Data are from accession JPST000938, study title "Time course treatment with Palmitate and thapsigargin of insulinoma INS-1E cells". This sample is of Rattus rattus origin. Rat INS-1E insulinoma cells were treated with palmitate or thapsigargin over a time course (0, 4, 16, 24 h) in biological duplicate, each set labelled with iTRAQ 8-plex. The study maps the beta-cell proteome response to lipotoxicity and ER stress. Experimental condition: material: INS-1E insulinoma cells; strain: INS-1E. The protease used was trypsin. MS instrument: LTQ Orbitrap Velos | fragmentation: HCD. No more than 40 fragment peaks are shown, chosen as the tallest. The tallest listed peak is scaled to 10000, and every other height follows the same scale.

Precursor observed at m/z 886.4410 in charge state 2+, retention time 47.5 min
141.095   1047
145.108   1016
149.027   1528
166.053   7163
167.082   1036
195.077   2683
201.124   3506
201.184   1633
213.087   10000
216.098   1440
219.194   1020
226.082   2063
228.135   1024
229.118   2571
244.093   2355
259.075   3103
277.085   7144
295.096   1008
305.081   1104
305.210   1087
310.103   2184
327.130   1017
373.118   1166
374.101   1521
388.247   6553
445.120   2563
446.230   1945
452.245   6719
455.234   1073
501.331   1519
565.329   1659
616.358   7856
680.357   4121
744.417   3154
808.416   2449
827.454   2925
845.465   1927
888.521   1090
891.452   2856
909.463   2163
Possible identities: {"(+304.21)-M(+15.99)LDQTLLDLNEM(+15.99)": "near certain, 99%"}
Chemical formula: C67[13C]7H126N17[15N]O27S2
Mass error: -0.7 ppm
Cleavages seen: 7 of 11
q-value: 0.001
Ions assigned:
y1 166.053
y2-H2O 277.085
y2 295.096
cleaved tag 305.210
b1 452.245
b2-CH4SO 501.331
b2 565.329
b3-CH4SO 616.358
b3 680.357
b4-CH4SO 744.417
b4 808.416
b5-CH4SO 845.465
b5-H2O 891.452
b5 909.463